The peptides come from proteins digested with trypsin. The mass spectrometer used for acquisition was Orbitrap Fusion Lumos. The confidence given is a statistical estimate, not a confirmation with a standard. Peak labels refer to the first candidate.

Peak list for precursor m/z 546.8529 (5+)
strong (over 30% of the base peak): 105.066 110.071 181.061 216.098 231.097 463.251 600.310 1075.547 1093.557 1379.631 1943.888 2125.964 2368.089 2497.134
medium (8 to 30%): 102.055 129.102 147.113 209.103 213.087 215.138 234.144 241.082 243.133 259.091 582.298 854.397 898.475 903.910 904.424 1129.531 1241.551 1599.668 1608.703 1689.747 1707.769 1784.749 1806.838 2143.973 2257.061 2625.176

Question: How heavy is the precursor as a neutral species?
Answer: That works out to 2729.228 Da: (m/z − 1.00728) × 5.

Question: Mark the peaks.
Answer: 147.113 y1 | 234.144 y2 | 463.251 y4 | 600.310 y5 | 898.475 y8 | 1379.631 y12 | 1608.703 y14 | 1707.769 y15 | 1806.838 y16 | 1943.888 y17 | 2143.973 y19 | 2257.061 y20 | 216.098 b2 | 129.102 y1-H2O | 582.298 y5-H2O | 1689.747 y15-H2O | 2125.964 y19-H2O | 2368.089 y21-H2O | 2625.176 y23-H2O | 209.103 internal AH | 215.138 internal EL-CO | 231.097 internal EE-CO | 241.082 internal EE-H2O | 243.133 internal EL | 259.091 internal EE | 102.055 immonium E | 110.071 immonium H

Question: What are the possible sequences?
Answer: {"SQEELEAHVVNDHDNDANIHTQSK": "99%"}

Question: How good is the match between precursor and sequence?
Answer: The calculated m/z comes out at 546.8528, for an error of +0.1 ppm.

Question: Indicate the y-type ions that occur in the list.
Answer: y1, y2, y4, y5, y8, y12, y14, y15, y16, y17, y19 and y20.

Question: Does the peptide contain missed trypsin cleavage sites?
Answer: No missed sites.